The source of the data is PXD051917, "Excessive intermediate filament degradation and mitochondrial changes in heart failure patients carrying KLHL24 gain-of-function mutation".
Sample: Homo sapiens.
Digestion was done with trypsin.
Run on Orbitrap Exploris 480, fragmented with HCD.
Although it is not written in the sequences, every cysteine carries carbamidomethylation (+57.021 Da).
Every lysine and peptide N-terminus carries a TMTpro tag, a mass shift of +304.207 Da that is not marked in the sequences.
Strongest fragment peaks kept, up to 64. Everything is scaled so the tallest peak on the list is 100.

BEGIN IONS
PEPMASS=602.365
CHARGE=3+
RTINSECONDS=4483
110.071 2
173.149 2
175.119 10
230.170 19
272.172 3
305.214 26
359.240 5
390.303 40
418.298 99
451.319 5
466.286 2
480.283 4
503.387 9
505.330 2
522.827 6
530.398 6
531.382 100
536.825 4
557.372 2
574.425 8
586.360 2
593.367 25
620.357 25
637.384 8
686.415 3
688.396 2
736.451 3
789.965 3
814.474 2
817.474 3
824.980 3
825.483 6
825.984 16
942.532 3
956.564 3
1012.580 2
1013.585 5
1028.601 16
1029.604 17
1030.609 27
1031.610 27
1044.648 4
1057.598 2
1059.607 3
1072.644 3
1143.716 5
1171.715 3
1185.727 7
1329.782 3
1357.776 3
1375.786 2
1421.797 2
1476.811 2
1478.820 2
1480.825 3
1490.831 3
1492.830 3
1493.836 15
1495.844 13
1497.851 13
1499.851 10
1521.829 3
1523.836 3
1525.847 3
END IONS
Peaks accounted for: y1 +R 175.12, y3 +AI 359.24, y8 1185.73, y8 2+ 593.37, b1 +L 418.30, b2 +S 505.33, b3 +D 620.36, a1 390.30, cleaved tag 305.21
Putative IDs:
  LSDPPKAEAIR (0.99)
Modifications: only the fixed ones
Formula: C68[13C]14H139N17[15N]4O23
Monoisotopic mass: 1804.0704 Da
Explained intensity: 36%
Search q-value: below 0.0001
Observed mass: 1804.073 Da